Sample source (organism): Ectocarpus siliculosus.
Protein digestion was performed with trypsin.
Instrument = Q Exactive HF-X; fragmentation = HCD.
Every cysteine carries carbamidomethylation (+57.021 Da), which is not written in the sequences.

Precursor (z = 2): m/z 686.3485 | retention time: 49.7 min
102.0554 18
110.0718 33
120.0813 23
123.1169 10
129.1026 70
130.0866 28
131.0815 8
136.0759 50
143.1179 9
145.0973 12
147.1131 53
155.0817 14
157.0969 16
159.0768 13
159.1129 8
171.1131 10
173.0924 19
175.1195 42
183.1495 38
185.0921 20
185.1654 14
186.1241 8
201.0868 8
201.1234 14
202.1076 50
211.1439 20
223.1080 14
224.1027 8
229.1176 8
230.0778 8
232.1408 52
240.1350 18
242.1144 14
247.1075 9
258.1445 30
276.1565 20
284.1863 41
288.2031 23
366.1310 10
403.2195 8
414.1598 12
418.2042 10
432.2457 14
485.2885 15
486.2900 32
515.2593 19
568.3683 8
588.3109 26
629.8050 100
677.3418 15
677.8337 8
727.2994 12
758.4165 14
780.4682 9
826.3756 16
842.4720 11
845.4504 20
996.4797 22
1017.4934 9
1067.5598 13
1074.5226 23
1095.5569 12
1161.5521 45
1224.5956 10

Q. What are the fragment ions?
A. y1 +R 175.12 | y2 +G 232.14 | y4 +AD 418.20 | y6 +GL 588.31 | y8 +GL 758.42 | y9 +S 845.45 | y11 +GD 1017.49 | y12 +G 1074.52 | y13 +S 1161.55 | y14^2 +P 629.81 | b2 +LP 211.14 | a2 183.15 | precursor-18^2 677.34 | precursor-17^2 677.83 | internal PSG-18 224.10 | internal GGD 230.08 | internal SGL-18 240.14 | internal PSG 242.11 | internal SGL 258.14 | internal PSGGD 414.16

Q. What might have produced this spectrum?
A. LPSGGDSGLGLADGR, probability 0.99